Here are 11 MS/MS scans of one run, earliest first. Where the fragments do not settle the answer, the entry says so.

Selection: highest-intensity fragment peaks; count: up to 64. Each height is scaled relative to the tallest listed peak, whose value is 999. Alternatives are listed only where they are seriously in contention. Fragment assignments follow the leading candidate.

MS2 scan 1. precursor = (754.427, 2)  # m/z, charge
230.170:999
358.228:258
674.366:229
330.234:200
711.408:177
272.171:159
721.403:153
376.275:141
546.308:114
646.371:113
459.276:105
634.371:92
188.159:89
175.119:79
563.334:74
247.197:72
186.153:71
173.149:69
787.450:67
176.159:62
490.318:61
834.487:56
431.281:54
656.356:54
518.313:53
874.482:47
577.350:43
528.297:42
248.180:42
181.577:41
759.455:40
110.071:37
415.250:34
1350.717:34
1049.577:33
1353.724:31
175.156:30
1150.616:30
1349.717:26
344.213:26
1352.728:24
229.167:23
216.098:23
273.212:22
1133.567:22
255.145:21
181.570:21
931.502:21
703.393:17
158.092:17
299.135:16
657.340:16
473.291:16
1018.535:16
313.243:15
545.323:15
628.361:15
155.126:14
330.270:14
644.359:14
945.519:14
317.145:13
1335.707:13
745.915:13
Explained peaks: 216.098 is int SQ; 230.170 is whole tag; 299.135 is int TSQ-H2O; 317.145 is int TSQ; 330.234 is a1; 358.228 is b1; 376.275 is y1; 431.281 is a2; 459.276 is b2; 473.291 is y2-NH3; 490.318 is y2; 518.313 is a3; 528.297 is b3-H2O; 546.308 is b3; 577.350 is y3; 634.371 is y4; 646.371 is a4; 656.356 is b4-H2O; 657.340 is b4-NH3; 674.366 is b4; 703.393 is y5-H2O; 721.403 is y5; 745.915 is parent-NH3++; 759.455 is a5; 787.450 is b5; 834.487 is y6; 874.482 is b6; 931.502 is b7; 945.519 is y7-NH3; 1018.535 is b8; 1049.577 is y8; 1150.616 is y9
Leading candidate: [+229.1629]-QTSQISGSNK[+229.1629] [99%]
PTMs: a TMT 6/10/11-plex tag on the N-terminus and a TMT 6/10/11-plex tag on K10; Matched intensity: 69%; Backbone bonds with an ion: 9 of 9; Protein match: Adenomatous polyposis coli protein (Apc, Q61315)

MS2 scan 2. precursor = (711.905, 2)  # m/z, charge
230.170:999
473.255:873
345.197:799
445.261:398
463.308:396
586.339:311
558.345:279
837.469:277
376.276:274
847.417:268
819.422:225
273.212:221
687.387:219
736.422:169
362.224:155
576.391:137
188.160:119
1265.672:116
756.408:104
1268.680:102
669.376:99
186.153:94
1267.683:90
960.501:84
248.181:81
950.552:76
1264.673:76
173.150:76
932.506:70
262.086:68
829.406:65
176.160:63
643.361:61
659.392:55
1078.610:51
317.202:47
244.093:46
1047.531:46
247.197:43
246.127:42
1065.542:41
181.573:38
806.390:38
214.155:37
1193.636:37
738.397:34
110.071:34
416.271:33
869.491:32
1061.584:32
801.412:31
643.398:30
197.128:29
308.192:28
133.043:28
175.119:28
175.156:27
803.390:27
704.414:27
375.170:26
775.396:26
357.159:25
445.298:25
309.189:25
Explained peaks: 133.043 is immonium C(cam); 230.170 is whole tag; 262.086 is int TC[+57.0215]; 317.202 is a1; 345.197 is b1; 357.159 is int ITC[+57.0215]-H2O; 375.170 is int ITC[+57.0215]; 376.276 is y1; 445.261 is a2; 445.298 is y2-H2O; 463.308 is y2; 473.255 is b2; 558.345 is a3; 576.391 is y3; 586.339 is b3; 659.392 is a4; 669.376 is b4-H2O; 687.387 is b4; 736.422 is y4; 819.422 is a5; 829.406 is b5-H2O; 837.469 is y5; 847.417 is b5; 932.506 is a6; 950.552 is y6; 960.501 is b6; 1047.531 is b7; 1061.584 is y7-NH3; 1078.610 is y7
Leading candidate: [+229.1629]-DQITC[+57.0215]ISK[+229.1629] [99%]
PTMs: a TMT 6/10/11-plex tag on the N-terminus, carbamidomethylation on C5 and a TMT 6/10/11-plex tag on K8; Matched intensity: 75%; Backbone bonds with an ion: 7 of 7; Protein match: Prolow-density lipoprotein receptor-related protein 1 (Lrp1, Q91ZX7)

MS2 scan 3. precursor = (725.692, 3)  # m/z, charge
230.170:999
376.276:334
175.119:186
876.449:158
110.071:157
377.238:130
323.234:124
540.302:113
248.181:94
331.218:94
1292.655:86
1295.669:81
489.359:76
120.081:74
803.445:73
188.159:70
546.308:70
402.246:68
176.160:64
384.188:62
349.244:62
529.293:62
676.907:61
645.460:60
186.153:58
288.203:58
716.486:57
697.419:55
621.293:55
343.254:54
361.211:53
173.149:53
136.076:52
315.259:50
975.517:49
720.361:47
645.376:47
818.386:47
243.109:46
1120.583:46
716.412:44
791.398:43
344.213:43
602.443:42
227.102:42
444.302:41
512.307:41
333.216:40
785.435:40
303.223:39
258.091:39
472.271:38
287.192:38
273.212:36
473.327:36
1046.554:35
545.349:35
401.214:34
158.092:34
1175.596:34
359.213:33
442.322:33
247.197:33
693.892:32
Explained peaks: 120.081 is immonium F; 136.076 is immonium Y; 230.170 is whole tag; 323.234 is y3++; 349.244 is a1; 376.276 is y1; 377.238 is b1; 472.271 is y6-NH3++; 512.307 is a2; 540.302 is b2; 645.460 is y3; 818.386 is y11++
Leading candidate: [+229.1629]-FYPC[+57.0215]EEC[+57.0215]AEDIRK[+229.1629] [90%]
PTMs: a TMT 6/10/11-plex tag on the N-terminus, carbamidomethylation on C4, carbamidomethylation on C7 and a TMT 6/10/11-plex tag on K13; Matched intensity: 41%; Backbone bonds with an ion: 4 of 12; Protein match: FAD-linked sulfhydryl oxidase ALR (Gfer, P56213)
Looks chimeric with: [+229.1629]-TITSEDVAEM[+15.9949]HNILK[+229.1629], charge 3, m/z 725.73; its peaks: 444.302 is b2; 489.359 is y2; 545.349 is b3; 602.443 is y3; 716.486 is y4; 876.449 is b6; 975.517 is b7; 1046.554 is b8; 1175.596 is b9

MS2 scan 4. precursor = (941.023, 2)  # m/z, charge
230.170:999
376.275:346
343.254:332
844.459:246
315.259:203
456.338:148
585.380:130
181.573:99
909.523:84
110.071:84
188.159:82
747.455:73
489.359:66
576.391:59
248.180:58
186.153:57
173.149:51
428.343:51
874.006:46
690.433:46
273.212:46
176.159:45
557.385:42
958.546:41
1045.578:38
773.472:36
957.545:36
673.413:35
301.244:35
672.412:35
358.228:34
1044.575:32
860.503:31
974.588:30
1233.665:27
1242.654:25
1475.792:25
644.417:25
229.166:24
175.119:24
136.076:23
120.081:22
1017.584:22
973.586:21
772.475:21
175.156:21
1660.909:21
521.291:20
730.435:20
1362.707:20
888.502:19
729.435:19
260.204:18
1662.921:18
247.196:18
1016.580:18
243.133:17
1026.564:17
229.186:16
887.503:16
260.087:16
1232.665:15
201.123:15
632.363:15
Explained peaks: 201.123 is int LS; 230.170 is whole tag; 243.133 is int LE; 260.087 is int SGD; 315.259 is a1; 343.254 is b1; 376.275 is y1; 428.343 is a2; 456.338 is b2; 489.359 is y2; 557.385 is a3; 576.391 is y3; 585.380 is b3; 644.417 is a4; 672.412 is b4; 673.413 is y4-NH3; 690.433 is y4; 729.435 is b5; 773.472 is y5-CH4SO; 844.459 is b6; 860.503 is y6-CH4SO; 957.545 is b7; 958.546 is b7 isotope; 973.586 is y7-CH4SO; 1016.580 is a8; 1017.584 is a8 isotope; 1026.564 is b8-H2O; 1044.575 is b8; 1045.578 is b8 isotope; 1232.665 is y10-CH4SO
Leading candidate: [+229.1629]-LLESGDLSM[+15.9949]NSIK[+229.1629] [99%]
PTMs: a TMT 6/10/11-plex tag on the N-terminus, oxidation on M9 and a TMT 6/10/11-plex tag on K13; Matched intensity: 72%; Backbone bonds with an ion: 12 of 12; Protein match: AP-3 complex subunit delta-1 (Ap3d1, O54774)

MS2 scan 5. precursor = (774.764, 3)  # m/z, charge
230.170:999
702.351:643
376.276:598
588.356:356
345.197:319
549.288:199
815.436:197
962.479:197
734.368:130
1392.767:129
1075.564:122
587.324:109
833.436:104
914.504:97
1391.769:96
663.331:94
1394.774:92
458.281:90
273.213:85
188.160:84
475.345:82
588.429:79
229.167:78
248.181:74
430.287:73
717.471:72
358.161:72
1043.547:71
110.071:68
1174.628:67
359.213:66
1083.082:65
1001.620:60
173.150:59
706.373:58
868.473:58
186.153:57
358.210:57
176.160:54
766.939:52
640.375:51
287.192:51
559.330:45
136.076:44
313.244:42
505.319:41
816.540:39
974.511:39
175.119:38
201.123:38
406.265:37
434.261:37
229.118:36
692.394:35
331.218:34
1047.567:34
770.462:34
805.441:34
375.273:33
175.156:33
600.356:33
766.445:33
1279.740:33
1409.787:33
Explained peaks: 136.076 is immonium Y; 201.123 is int DI-CO; 229.118 is int DI; 230.170 is whole tag; 345.197 is b1; 358.161 is int LED; 376.276 is y1; 430.287 is a2; 458.281 is b2; 559.330 is a3; 587.324 is b3; 588.356 is y3; 640.375 is y8++; 702.351 is b4; 815.436 is b5; 914.504 is b6; 1043.547 is b7; 1279.740 is y8; 1391.769 is y9-NH3; 1392.767 is y9-NH3 isotope
Leading candidate: [+229.1629]-DLEDIVEGGGYK[+229.1629]PDK[+229.1629] [99%]
PTMs: a TMT 6/10/11-plex tag on the N-terminus, a TMT 6/10/11-plex tag on K12 and a TMT 6/10/11-plex tag on K15; Matched intensity: 59%; Backbone bonds with an ion: 9 of 14; Protein match: CD99 antigen-like protein 2 (Cd99l2, Q8BIF0)

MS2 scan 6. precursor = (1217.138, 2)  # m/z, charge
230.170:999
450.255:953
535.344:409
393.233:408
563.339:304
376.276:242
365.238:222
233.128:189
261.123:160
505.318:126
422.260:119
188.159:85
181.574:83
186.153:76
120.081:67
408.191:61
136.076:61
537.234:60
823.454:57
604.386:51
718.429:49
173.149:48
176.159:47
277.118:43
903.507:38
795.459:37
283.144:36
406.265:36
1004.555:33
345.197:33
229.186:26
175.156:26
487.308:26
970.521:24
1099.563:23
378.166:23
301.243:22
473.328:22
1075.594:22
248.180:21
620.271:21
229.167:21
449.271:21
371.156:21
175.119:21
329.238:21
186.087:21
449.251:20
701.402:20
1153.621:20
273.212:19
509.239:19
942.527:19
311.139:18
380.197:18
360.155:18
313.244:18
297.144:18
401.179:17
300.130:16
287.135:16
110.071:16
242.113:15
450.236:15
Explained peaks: 120.081 is immonium F; 136.076 is immonium Y; 186.087 is int GQ; 230.170 is whole tag; 233.128 is int PY-CO; 261.123 is int PY; 277.118 is int FE; 283.144 is int YF-CO; 287.135 is int TGQ; 300.130 is int GQN; 311.139 is int YF; 360.155 is int FET-H2O; 365.238 is a1; 376.276 is y1; 378.166 is int FET; 393.233 is b1; 401.179 is int TGQN; 408.191 is int PYF; 422.260 is a2; 450.255 is b2; 487.308 is y2-H2O; 505.318 is y2; 535.344 is a3; 537.234 is int PYFE; 563.339 is b3; 604.386 is y3; 701.402 is y4-NH3; 718.429 is y4; 795.459 is a5; 823.454 is b5; 903.507 is y6; 942.527 is a6; 970.521 is b6; 1004.555 is y7; 1075.594 is y8; 1099.563 is b7
Leading candidate: [+229.1629]-YGIPYFETSAATGQNVEK[+229.1629] [99%]
PTMs: a TMT 6/10/11-plex tag on the N-terminus and a TMT 6/10/11-plex tag on K18; Matched intensity: 86%; Backbone bonds with an ion: 13 of 17; Protein match: Ras-related protein Rab-27B (Rab27b, Q99P58)

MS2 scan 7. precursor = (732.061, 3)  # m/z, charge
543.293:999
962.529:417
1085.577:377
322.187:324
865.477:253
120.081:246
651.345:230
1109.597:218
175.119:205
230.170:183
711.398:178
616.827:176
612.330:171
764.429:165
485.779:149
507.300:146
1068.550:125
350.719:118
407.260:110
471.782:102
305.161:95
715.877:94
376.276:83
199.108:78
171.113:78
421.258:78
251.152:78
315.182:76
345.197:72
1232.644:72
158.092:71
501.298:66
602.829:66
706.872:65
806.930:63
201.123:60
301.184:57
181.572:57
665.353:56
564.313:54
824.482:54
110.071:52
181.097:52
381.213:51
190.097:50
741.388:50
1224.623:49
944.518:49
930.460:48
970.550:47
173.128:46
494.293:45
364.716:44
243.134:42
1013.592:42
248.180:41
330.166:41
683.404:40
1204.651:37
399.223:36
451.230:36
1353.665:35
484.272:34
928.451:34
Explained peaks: 120.081 is immonium F; 158.092 is y1-NH3; 171.113 is int PT-CO; 173.128 is int IS-CO; 175.119 is y1; 181.097 is int PT-H2O; 199.108 is int PT; 201.123 is int IS; 230.170 is whole tag; 243.134 is int LE; 251.152 is b2++; 305.161 is y2-NH3; 315.182 is b3++; 322.187 is y2; 330.166 is int SLE; 345.197 is b1; 364.716 is b4++; 399.223 is int PTIS; 421.258 is b5++; 451.230 is y3; 484.272 is b2-NH3; 485.779 is b6++; 501.298 is b2; 543.293 is b7++; 564.313 is y4; 612.330 is b3-NH3; 616.827 is b8++; 651.345 is y5; 665.353 is b9++; 706.872 is b10-H2O++; 711.398 is b4-NH3; 715.877 is b10++; 764.429 is y6; 806.930 is b12-H2O++; 824.482 is b5-NH3; 865.477 is y7; 944.518 is y8-H2O; 962.529 is y8; 970.550 is b6; 1068.550 is b7-NH3; 1085.577 is b7; 1109.597 is y9; 1204.651 is a8; 1224.623 is y10; 1232.644 is b8; 1353.665 is y11
Leading candidate: [+229.1629]-DRQVLEDFPTISLEFR [99%]
PTMs: a TMT 6/10/11-plex tag on the N-terminus; Matched intensity: 84%; Backbone bonds with an ion: 15 of 15

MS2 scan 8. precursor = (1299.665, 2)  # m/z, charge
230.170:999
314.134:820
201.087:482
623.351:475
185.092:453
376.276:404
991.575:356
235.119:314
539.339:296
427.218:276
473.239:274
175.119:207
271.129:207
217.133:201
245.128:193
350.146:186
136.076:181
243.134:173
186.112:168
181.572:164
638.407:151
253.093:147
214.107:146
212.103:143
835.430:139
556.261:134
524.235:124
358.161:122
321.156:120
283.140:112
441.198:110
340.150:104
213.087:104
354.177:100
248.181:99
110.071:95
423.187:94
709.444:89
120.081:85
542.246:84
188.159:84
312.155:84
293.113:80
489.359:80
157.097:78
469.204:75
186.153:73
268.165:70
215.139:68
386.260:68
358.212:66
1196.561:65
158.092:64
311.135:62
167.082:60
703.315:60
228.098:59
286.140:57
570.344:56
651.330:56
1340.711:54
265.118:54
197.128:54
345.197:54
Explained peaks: 136.076 is immonium Y; 157.097 is a2; 158.092 is y1-NH3; 167.082 is b2-H2O; 175.119 is y1; 185.092 is b2; 230.170 is whole tag; 286.140 is a3; 312.155 is int PDV; 314.134 is b3; 321.156 is y2-NH3; 427.218 is b4; 556.261 is b5; 570.344 is int K[+229.1629]PD; 623.351 is y5; 835.430 is y7
Leading candidate: [+42.0106]-AAELEYESVLC[+57.0215]VK[+229.1629]PDVSVYR [90%]
PTMs: acetylation on the N-terminus, carbamidomethylation on C11 and a TMT 6/10/11-plex tag on K13; Matched intensity: 39%; Backbone bonds with an ion: 7 of 19; Protein match: Adaptin ear-binding coat-associated protein 1 (Necap1, Q9CR95)

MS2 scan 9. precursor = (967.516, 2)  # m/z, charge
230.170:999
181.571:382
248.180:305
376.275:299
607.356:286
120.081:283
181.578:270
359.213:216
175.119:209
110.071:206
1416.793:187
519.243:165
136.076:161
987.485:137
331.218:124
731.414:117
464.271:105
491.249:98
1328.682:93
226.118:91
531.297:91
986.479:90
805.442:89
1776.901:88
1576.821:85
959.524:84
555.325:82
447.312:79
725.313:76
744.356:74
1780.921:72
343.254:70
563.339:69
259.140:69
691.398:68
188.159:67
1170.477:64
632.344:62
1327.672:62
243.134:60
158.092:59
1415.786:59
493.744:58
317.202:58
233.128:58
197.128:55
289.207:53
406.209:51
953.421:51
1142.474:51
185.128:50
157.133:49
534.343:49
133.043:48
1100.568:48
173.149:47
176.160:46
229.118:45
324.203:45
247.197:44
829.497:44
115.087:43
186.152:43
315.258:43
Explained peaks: 120.081 is immonium F; 133.043 is immonium C(cam); 158.092 is y1-NH3; 175.119 is y1; 230.170 is whole tag; 259.140 is y2-NH3; 331.218 is a1; 359.213 is b1; 406.209 is y3-NH3; 491.249 is a2; 519.243 is b2; 607.356 is y5; 744.356 is b4; 986.479 is b6; 1327.672 is b9; 1328.682 is b9 isotope; 1415.786 is y12
Leading candidate: [+229.1629]-EC[+57.0215]PQLELLDLAFTR [90%]
PTMs: a TMT 6/10/11-plex tag on the N-terminus and carbamidomethylation on C2; Matched intensity: 40%; Backbone bonds with an ion: 6 of 13; Protein match: CD180 antigen (Cd180, Q62192)

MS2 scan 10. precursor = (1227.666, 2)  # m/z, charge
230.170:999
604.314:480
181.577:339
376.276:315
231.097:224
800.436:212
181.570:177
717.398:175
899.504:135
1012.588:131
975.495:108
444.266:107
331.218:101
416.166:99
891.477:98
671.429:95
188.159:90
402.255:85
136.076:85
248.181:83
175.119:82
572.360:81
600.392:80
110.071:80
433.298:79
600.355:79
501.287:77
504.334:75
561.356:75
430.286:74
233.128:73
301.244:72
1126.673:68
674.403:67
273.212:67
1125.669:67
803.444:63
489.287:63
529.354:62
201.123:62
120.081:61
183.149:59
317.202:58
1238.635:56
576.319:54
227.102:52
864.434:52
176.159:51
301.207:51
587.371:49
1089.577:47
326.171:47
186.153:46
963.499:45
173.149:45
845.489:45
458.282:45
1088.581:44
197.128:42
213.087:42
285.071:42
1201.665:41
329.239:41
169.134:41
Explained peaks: 230.170 is whole tag; 331.218 is b1; 376.276 is y1; 402.255 is b2; 489.287 is b3; 504.334 is y2; 576.319 is a4; 587.371 is y3-CH4SO; 604.314 is b4; 674.403 is y4-CH4SO; 717.398 is b5; 800.436 is b6-CH4SO; 803.444 is y5-CH4SO; 864.434 is b6; 899.504 is b7-CH4SO; 963.499 is b7; 975.495 is y7-CH4SO; 1012.588 is b8-CH4SO; 1088.581 is y8-CH4SO; 1089.577 is y8-CH4SO isotope; 1125.669 is b9-CH4SO; 1126.673 is b9-CH4SO isotope; 1201.665 is y9-CH4SO
Leading candidate: [+229.1629]-TASDLM[+15.9949]VLLLLGDESM[+15.9949]QK[+229.1629] [99%]
PTMs: a TMT 6/10/11-plex tag on the N-terminus, oxidation on M6, oxidation on M16 and a TMT 6/10/11-plex tag on K18; Matched intensity: 52%; Backbone bonds with an ion: 9 of 17

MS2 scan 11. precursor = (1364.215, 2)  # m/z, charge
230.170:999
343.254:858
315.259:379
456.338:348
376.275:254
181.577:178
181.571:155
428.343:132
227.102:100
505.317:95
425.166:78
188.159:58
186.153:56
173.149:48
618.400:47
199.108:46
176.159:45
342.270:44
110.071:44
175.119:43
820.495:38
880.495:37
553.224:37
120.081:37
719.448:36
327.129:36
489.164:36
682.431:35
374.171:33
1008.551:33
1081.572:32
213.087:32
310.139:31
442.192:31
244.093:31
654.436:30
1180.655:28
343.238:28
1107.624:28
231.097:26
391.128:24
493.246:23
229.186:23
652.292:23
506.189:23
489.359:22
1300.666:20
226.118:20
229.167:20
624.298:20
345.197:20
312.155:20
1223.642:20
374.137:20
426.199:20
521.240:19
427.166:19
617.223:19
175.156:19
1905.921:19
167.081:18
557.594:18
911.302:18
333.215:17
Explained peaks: 120.081 is immonium F; 199.108 is int PE-CO; 213.087 is int TE-H2O; 227.102 is int PE; 230.170 is whole tag; 231.097 is int TE; 244.093 is int DQ; 315.259 is a1; 343.254 is b1; 374.137 is int PEM[+15.9949]; 376.275 is y1; 391.128 is int M[+15.9949]DQ; 428.343 is a2; 456.338 is b2; 489.164 is int PEM[+15.9949]D; 505.317 is y2; 617.223 is int PEM[+15.9949]DQ; 618.400 is y3; 654.436 is a4; 682.431 is b4; 719.448 is y4; 820.495 is y5; 880.495 is b6-CH4SO; 1008.551 is b7-CH4SO; 1107.624 is b8-CH4SO; 1300.666 is b9-H2O
Leading candidate: [+229.1629]-LIPEM[+15.9949]DQVFTEVEMTTLEK[+229.1629] [65%]; or [+229.1629]-LIPEMDQVFTEVEM[+15.9949]TTLEK[+229.1629] [25%]
Localization is not certain.
Protein match: Hypoxia up-regulated protein 1 (Hyou1, Q9JKR6)

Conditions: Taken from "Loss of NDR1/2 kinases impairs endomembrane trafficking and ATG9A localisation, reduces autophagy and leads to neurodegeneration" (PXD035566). Organism: Mus musculus. Recorded for this sample: strain: C57BL/6J background; material: hippocampus; time: postnatal day 20; extract: total proteome (phospho-enrichment flow-through), high-pH reversed-phase fraction; tmt mix: 5 control and 5 Ndr1/2 double knockout hippocampi; fraction: high-pH fraction 4. Protein cleavage by trypsin. Instrument used: Orbitrap Eclipse. Fragmentation used: HCD.